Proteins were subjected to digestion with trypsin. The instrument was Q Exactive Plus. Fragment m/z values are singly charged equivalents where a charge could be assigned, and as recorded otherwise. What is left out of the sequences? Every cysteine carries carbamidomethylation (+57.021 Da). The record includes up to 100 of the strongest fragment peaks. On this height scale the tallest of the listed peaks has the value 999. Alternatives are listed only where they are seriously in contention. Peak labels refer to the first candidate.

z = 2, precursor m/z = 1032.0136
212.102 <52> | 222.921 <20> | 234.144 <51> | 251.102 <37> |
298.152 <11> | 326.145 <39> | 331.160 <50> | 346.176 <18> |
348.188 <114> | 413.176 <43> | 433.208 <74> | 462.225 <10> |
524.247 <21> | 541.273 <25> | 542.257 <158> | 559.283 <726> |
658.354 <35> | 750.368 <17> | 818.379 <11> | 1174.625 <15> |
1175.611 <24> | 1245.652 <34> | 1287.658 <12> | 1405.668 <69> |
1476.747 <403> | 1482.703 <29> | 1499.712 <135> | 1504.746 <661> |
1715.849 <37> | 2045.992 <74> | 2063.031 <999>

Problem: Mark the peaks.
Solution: 234.144 y(2), 348.188 y(3), 462.225 y(4), 559.283 y(5), 658.354 y(6), 818.379 y(7), 1287.658 y(11), 1499.712 y(13), 750.368 y(13)++, 251.102 b(2), 1174.625 b(10), 1245.652 b(11), 1405.668 b(12), 1504.746 b(13), 1715.849 b(15), 331.160 y(3)-NH3, 541.273 y(5)-H2O, 542.257 y(5)-NH3, 1482.703 y(13)-NH3, 346.176 b(3)-H2O, 433.208 b(4)-H2O, 1476.747 a(13), 2063.031 precursor, 212.102 internal PN, 326.145 internal PNN, 413.176 internal PNNS

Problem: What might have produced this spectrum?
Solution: YSISLPDRELACVPNNSK
Conf.: 0.99